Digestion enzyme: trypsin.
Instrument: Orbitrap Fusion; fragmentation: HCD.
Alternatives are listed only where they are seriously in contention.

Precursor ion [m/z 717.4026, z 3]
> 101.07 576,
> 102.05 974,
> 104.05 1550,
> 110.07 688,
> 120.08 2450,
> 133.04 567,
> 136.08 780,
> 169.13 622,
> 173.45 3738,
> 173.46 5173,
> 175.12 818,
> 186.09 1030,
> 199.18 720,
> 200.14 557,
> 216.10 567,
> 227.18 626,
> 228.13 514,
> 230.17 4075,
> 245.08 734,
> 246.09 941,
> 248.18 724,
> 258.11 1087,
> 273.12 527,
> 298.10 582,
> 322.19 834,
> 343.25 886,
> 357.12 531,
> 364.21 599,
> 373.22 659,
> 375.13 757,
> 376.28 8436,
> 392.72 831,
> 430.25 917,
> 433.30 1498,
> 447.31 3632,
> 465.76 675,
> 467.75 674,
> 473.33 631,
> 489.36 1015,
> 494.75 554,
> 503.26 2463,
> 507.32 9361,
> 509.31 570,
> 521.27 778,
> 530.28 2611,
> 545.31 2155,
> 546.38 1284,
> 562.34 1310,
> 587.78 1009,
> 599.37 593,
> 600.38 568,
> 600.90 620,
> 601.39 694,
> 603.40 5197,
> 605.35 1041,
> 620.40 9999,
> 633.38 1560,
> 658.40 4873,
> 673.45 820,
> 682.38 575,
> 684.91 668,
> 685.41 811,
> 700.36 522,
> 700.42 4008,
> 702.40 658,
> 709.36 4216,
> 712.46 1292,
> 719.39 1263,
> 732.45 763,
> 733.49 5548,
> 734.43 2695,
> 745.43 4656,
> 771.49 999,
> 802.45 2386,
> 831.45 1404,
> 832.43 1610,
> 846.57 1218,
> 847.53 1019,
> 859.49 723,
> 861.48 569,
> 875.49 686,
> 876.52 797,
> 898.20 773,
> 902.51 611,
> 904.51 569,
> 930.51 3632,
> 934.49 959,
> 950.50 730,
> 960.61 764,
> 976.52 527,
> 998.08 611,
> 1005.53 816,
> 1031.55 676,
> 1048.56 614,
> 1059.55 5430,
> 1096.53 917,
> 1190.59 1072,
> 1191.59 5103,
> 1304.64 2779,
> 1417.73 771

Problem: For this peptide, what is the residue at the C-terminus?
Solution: K, that is, lysine.

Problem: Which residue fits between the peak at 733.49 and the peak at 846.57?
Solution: Delta = 113.08; match: leucine or isoleucine (L/I) (residue mass 113.08).

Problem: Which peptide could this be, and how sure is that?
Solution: [TMT6plex]-LSDISGQEMNLLLMK[TMT6plex]
Match probability: 99%

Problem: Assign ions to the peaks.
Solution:
376.28 y1
507.32 y2
620.40 y3
733.49 y4
846.57 y5
960.61 y6
343.25 b1
545.31 b3
658.40 b4
745.43 b5
802.45 b6
930.51 b7
1059.55 b8
1190.59 b9
1304.64 b10
1417.73 b11
902.51 a7
1031.55 a8
273.12 internal SGQ
357.12 internal EMN-H2O
375.13 internal EMN
101.07 immonium Q
102.05 immonium E
104.05 immonium M
230.17 whole tag

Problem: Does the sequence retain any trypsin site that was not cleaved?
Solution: Missed sites: 0.

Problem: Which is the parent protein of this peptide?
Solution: Focadhesin (FOCAD, Q5VW36), residues 1105 to 1119.

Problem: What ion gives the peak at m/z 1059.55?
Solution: m/z 1059.55 is assigned as b8, that is, the first 8 residues (LSDISGQE), charge 1+.